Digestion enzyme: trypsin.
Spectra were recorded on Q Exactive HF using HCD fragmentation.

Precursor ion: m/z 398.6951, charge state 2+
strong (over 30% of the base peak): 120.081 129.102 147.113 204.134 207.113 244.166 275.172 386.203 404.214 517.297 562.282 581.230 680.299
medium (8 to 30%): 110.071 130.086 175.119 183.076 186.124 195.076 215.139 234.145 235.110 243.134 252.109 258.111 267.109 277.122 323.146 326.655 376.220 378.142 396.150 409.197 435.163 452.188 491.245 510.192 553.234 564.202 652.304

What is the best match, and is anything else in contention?
  SFADAASK (prob. 0.99)

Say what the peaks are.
{"147.113": "y(1)", "234.145": "y(2)", "376.220": "y(4)", "491.245": "y(5)", "562.282": "y(6)", "235.110": "b(2)", "129.102": "y(1)-H2O", "130.086": "y(1)-NH3", "207.113": "a(2)", "258.111": "ADA internal", "120.081": "imm(F)"}

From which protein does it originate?
Carbonic anhydrase (LOC784254, A0A3Q1LYT6), residues 131 to 138.